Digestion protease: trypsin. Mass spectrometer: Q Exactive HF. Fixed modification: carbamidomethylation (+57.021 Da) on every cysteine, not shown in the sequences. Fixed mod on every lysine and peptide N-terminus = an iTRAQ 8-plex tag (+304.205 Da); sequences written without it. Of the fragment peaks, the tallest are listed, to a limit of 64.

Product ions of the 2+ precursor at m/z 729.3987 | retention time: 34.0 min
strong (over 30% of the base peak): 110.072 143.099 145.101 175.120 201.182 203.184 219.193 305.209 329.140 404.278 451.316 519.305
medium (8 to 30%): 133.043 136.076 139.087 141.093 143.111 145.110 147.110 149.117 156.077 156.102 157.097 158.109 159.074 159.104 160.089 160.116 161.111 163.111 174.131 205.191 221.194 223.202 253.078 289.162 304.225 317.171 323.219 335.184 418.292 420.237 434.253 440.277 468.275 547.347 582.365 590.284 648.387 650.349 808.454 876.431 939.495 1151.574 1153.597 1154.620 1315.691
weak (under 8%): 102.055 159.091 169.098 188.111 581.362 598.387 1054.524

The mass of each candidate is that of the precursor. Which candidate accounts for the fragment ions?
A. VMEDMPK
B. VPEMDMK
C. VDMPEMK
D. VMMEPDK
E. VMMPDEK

VDMPEMK, candidate C.

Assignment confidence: strong
Peak assignments: 451.316 y(1) | 582.365 y(2) | 808.454 y(4) | 939.495 y(5) | 1054.524 y(6) | 404.278 b(1) | 519.305 b(2) | 650.349 b(3) | 876.431 b(5) | 102.055 imm. E